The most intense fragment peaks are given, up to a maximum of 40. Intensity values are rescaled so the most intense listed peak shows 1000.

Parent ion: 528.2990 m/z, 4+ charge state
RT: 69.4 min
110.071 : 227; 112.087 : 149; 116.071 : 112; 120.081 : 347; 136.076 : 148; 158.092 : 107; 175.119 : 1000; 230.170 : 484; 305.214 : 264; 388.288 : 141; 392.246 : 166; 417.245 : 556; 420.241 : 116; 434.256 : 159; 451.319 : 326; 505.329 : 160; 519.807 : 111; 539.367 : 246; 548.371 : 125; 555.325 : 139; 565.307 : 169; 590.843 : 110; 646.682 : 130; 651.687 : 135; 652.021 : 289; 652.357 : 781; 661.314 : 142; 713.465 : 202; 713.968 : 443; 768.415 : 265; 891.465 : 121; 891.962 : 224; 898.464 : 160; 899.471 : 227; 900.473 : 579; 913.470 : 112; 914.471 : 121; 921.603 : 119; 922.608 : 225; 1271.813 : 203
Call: [TMTpro]-DK[TMTpro]EGAALREDLER [99%]
PTMs: a TMTpro tag on the N-terminus and a TMTpro tag on K2 | Molecular formula: C77[13C]14H154N22[15N]4O30 | Backbone bonds with an ion: 7 of 12 | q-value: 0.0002 | Protein's organism: Homo sapiens | Measured neutral mass: 2109.167 Da | Stretches of unproven order: K2-G4, L7-R8, E9-D10, L11-E12
Fragment annotation:
m/z 175.12: y1
m/z 417.25: y3
m/z 661.31: y5
m/z 420.24: b1
m/z 519.81: b4^2+
m/z 555.33: b5^2+
m/z 590.84: b6^2+
m/z 158.09: y1-17
m/z 913.47: y7-17
m/z 392.25: a1
m/z 112.09: Imm-R-17
m/z 305.21: whole tag
m/z 914.47: y7-17 iso1

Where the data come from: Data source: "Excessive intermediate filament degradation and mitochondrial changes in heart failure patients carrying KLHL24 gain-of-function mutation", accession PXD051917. Sampled organism(s): Homo sapiens. The digesting enzyme was trypsin. The measurements used Orbitrap Exploris 480 as the mass spectrometer and HCD for fragmentation.